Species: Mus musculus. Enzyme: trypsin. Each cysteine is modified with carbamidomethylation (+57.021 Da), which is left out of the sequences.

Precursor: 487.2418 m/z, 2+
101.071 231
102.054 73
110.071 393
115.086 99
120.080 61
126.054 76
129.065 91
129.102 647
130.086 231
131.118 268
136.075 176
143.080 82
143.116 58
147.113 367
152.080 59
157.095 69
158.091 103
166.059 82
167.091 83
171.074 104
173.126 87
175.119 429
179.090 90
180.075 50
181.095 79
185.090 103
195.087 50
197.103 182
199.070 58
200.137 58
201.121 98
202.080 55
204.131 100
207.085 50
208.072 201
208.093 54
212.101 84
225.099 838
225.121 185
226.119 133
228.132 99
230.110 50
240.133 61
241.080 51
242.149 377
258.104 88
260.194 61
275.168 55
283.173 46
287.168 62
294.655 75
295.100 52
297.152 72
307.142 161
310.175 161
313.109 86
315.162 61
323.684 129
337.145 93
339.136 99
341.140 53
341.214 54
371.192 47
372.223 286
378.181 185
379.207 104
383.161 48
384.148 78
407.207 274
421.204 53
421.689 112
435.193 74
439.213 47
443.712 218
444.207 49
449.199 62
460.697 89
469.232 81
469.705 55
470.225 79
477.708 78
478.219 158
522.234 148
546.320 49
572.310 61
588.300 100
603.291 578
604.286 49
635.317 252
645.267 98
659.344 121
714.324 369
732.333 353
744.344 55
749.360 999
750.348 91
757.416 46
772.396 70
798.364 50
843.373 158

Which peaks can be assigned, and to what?
147.113 -> y1, 307.142 -> y2, 378.181 -> y3, 603.291 -> y5, 732.333 -> y6, 242.149 -> b2, 371.192 -> b3, 129.102 -> y1-H2O, 130.086 -> y1-NH3, 714.324 -> y6-H2O, 843.373 -> y7-NH3, 225.121 -> b2-NH3, 101.071 -> immonium Q, 102.054 -> immonium E

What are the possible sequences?
  LQEPQACK | confident, 99%

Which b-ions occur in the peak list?
b2 and b3.

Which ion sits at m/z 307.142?
m/z 307.142 is assigned as y2, that is, the last 2 residues (CK), charge 1+.